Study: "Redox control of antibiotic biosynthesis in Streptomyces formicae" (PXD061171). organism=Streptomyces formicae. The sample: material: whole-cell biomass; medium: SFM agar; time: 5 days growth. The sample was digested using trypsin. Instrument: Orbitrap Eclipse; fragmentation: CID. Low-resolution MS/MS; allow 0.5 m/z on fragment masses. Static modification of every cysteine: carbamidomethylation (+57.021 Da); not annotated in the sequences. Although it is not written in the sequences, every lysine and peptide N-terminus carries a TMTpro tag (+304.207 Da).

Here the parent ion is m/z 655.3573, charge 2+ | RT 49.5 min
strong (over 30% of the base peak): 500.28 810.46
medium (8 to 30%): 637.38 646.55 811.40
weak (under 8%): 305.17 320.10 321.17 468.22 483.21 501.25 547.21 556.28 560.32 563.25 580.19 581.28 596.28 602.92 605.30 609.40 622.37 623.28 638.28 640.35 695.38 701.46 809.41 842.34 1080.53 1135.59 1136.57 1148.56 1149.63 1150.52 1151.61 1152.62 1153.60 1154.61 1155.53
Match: YQVDPVER
Assignment confidence: 0.99
Modified residues: only the fixed ones; Formula: C52[13C]7H93N13[15N]2O18; Calculated mass: 1308.6999 Da; Mass error: +0.1 ppm; Intensity explained: 70%; From protein: Putative ECF-sigma factor (KY5_0417c, A0A291Q1R2); Protein positions: 191-198; Residues the ladder does not order: P5-E7
Fragment ions: 468.22: b1; 500.28: y4; 501.25: y4+i; 596.28: b2; 646.55: prec-H2O^2; 695.38: b3; 810.46: b4; 811.40: b4+i; 842.34: y7; 1135.59: b7; 1136.57: b7+i